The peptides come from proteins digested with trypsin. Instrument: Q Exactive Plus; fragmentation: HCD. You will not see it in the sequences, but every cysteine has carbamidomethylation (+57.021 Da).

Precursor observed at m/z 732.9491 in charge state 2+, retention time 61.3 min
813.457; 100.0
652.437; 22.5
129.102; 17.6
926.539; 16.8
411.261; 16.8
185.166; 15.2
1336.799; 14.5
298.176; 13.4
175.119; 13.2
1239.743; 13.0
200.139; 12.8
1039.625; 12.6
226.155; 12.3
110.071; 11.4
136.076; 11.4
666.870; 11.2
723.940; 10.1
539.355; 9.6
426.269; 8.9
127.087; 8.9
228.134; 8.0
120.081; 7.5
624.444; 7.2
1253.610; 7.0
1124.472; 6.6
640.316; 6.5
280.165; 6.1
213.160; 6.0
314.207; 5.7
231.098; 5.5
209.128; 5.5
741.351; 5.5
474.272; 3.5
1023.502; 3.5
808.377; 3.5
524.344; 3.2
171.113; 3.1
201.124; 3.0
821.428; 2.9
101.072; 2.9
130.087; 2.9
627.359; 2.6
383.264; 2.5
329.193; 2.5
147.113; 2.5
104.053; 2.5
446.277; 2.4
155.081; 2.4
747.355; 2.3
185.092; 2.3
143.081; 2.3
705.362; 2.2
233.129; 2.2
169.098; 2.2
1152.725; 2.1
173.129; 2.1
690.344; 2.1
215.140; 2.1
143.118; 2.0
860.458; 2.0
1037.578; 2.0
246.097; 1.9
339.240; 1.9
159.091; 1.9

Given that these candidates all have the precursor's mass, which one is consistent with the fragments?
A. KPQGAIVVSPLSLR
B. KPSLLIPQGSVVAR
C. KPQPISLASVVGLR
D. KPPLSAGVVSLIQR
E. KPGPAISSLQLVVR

B, peptide KPSLLIPQGSVVAR. b and y ions with a match: 4 for A, 11 for B, 4 for C, 4 for D and 4 for E.

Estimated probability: 99%
Annotated peaks: 101.072 (Q immonium) | 143.118 (int VA-CO) | 171.113 (int VA) | 173.129 (int SL-CO) | 175.119 (y1) | 185.092 (int PS) | 201.124 (int SL) | 209.128 (b2-NH3) | 226.155 (b2) | 280.165 (int PSL-H2O) | 298.176 (int PSL) | 314.207 (int SLL) | 411.261 (int PSLL) | 426.269 (b4) | 524.344 (int PSLLI) | 539.355 (b5) | 624.444 (a6) | 652.437 (b6) | 723.940 (precursor-H2O^2+) | 813.457 (y8) | 926.539 (y9) | 1039.625 (y10) | 1152.725 (y11) | 1239.743 (y12) | 1336.799 (y13)